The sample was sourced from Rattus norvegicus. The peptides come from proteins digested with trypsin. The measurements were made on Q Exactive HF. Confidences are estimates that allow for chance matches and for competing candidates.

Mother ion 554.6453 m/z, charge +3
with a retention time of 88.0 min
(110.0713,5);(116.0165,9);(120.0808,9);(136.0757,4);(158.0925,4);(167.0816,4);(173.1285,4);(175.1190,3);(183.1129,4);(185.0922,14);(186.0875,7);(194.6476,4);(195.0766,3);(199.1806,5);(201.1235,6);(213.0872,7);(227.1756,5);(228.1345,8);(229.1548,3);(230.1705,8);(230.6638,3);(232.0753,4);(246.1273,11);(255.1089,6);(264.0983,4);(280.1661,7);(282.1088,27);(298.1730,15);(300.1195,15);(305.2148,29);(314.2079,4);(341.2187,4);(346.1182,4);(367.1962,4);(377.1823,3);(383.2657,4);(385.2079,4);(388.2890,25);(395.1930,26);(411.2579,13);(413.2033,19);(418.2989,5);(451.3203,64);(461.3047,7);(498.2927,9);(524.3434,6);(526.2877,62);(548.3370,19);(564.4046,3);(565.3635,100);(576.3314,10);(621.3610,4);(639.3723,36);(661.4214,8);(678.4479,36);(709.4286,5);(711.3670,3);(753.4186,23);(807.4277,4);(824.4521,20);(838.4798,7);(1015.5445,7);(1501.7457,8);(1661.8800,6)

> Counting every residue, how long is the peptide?
It contains 12 residues.

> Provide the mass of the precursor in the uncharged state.
By the relation M = (m/z − 1.00728) × 3, M is 1660.914 Da.

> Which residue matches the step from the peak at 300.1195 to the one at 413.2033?
Gap 113.0838: leucine or isoleucine (L/I), residue mass 113.0841.

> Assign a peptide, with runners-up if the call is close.
- DPSLLINAC(+57.02)LNK(+304.21): 0.99

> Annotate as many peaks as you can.
158.09 [NA-CO internal], 173.13 [SL-CO internal], 183.11 [SL-H2O internal], 185.09 [a2], 186.09 [NA internal], 195.08 [b2-H2O], 199.18 [LL-CO internal], 201.12 [SL internal], 213.09 [b2], 227.18 [LL internal], 228.13 [IN internal], 232.08 [AC(+57.02) internal], 282.11 [b3-H2O], 300.12 [b3], 305.21 [cleaved tag], 314.21 [SLL internal], 341.22 [LIN internal], 346.12 [NAC(+57.02) internal], 385.21 [a4], 395.19 [b4-H2O], 411.26 [PSLL internal], 413.20 [b4], 451.32 [y1], 498.29 [a5], 524.34 [PSLLI internal], 526.29 [b5], 548.34 [y2-NH3], 565.36 [y2], 621.36 [b6-H2O], 639.37 [b6], 661.42 [y3-NH3], 678.45 [y3], 753.42 [b7], 807.43 [b8-NH3], 824.45 [b8], 838.48 [y4]